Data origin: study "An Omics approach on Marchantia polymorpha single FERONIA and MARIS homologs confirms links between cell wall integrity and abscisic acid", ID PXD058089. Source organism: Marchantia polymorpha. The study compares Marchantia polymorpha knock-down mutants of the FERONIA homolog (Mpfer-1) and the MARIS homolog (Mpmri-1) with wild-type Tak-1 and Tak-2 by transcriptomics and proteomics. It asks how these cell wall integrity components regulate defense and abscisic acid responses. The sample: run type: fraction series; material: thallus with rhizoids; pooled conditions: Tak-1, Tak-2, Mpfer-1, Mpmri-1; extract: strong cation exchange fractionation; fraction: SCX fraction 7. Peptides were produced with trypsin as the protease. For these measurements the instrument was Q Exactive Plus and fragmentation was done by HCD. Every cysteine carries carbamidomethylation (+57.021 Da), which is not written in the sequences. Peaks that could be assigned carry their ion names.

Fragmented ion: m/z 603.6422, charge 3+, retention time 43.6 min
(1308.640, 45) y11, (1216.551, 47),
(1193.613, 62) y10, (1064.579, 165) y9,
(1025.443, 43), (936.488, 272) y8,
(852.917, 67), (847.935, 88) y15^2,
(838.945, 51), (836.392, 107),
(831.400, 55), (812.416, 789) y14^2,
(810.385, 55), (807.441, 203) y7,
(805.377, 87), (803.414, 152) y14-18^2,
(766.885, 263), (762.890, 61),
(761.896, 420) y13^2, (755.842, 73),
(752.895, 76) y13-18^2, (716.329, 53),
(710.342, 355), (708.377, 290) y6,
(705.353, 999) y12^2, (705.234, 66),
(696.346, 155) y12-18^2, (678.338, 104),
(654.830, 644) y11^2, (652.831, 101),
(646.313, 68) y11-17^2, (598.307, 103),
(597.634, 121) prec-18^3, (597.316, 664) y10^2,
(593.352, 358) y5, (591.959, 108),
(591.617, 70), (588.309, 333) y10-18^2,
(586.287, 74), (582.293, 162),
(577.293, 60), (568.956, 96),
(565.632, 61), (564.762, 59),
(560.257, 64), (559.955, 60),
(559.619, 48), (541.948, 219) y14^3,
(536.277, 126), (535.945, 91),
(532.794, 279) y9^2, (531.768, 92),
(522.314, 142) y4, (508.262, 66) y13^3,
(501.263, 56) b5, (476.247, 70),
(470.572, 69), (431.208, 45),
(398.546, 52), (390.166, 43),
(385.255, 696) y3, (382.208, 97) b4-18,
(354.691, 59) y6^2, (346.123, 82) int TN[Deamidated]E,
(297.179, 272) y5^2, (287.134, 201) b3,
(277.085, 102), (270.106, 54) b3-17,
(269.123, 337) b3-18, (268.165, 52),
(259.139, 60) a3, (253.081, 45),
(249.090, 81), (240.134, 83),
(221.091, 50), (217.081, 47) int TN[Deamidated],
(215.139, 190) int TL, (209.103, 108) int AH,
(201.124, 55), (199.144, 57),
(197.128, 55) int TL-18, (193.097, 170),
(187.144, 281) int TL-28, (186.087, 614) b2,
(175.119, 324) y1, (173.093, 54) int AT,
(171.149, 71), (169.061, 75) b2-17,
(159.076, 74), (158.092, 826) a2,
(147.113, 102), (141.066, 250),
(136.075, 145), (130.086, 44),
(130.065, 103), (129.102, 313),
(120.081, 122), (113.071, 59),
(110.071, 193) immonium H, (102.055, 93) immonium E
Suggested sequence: NATLTN[Deamidated]EKEVDAHPIR
How sure: confident, 99%
Chemical formula: C76H125N23O28
Calculated mass: 1807.9064 Da
Precursor mass error: -0.9 ppm
Matched intensity: 69%
Bond coverage: 14 of 15
Protein match: Tr-type G domain-containing protein (AXG93_1040s1360, A0A176VGF7)
Protein's organism: Marchantia polymorpha
Measured neutral mass: 1807.905 Da